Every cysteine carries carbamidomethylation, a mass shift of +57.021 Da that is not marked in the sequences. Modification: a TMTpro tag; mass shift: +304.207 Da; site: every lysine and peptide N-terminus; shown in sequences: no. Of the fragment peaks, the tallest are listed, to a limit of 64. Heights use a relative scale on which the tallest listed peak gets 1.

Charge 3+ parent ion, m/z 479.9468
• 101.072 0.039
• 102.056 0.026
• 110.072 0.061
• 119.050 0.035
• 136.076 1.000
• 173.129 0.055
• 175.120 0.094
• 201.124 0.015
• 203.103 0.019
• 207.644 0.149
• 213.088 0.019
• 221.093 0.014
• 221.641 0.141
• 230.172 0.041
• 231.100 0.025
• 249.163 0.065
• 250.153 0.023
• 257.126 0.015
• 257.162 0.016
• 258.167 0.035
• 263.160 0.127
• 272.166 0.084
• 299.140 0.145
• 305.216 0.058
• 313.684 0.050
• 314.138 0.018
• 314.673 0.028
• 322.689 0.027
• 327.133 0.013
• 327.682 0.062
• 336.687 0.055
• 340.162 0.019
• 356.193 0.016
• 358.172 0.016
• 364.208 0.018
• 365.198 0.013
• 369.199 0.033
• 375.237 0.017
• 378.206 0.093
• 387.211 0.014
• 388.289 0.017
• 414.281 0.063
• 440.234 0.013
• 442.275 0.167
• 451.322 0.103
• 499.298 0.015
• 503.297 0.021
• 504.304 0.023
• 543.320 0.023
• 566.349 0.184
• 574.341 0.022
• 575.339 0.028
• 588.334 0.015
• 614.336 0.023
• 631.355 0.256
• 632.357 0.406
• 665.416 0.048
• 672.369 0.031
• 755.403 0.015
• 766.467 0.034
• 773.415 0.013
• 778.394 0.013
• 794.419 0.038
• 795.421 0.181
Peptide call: HTETVDK
Certainty: 99%
Modifications: only the fixed ones; Molecular formula: C50[13C]14H106N12[15N]4O20; Calculated monoisotopic mass: 1436.8120 Da; Bond coverage: 6 of 6; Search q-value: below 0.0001; Stretches of unproven order: none
Fragment ions:
y(2): 566.349
b(1): 442.275
b(1)(2+): 221.641
b(2)-H2O(2+): 263.160
y(1): 451.322
b(4)-H2O(2+): 378.206
b(2)(2+): 272.166
a(1): 414.281
b(3)-H2O(2+): 327.682
imm H: 110.072
whole tag: 305.216
b(3)(2+): 336.687
y(3): 665.416
y(4): 766.467
b(3): 672.369
imm E: 102.056
b(2): 543.320
b(4)-H2O: 755.403
b(4)(2+): 387.211
b(4): 773.415

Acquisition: The sample under study is from Mus musculus. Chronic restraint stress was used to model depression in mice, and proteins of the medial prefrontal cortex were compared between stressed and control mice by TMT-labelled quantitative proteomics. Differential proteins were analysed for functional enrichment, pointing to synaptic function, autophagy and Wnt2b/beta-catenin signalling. The sample: material: medial prefrontal cortex. Proteolysis: trypsin. Recorded on Orbitrap Fusion Lumos.